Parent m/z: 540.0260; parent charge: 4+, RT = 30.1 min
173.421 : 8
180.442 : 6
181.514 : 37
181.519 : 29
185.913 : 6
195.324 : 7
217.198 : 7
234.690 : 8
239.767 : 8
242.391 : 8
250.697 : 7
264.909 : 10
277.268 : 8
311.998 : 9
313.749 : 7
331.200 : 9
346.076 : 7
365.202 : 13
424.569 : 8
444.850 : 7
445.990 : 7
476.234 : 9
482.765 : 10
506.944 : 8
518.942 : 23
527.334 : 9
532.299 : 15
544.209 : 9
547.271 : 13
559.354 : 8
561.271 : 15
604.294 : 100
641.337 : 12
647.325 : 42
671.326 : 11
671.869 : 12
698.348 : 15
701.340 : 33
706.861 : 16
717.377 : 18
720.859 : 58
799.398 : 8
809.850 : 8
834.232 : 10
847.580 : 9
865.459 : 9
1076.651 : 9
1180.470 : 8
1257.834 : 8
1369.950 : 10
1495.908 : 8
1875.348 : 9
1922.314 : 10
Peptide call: KNEHKEVVVDDFLGAEEAK, probability 0.90
Precursor mass error: -0.0 ppm; Intensity explained: 36%; Backbone bonds with an ion: 8 of 18; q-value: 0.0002; Protein: Soluble inorganic pyrophosphatase 2 (ppa2, Q949J1); Protein positions: 150-168; Species: Chlamydomonas reinhardtii
Annotation: y6 604.294 | b12^2 720.859 | b11^2 647.325 | y7 717.377 | b9^2 532.299 | y5 547.271 | b8^2 482.765 | y4 476.234 | b7 865.459

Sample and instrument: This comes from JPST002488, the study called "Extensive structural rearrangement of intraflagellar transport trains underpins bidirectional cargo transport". Derived from Chlamydomonas reinhardtii. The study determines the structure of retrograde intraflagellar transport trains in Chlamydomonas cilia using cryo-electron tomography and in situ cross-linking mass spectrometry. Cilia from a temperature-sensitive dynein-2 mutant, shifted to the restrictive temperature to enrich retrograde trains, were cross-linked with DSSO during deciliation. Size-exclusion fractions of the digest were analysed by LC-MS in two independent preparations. Sample conditions: strain: CC-4422 (dhc1b-3, mt+); genotype: dhc1b-3 temperature-sensitive dynein-2 heavy chain mutant; material: cilia; treatment: 34 °C for 10 hours, in situ DSSO cross-linking; medium: Tris-acetate-phosphate (TAP); extract: DSSO cross-linked peptides, size exclusion chromatography fraction; fraction: SEC C4. Proteins were subjected to digestion with trypsin. Mass spectrometer used: Orbitrap Eclipse.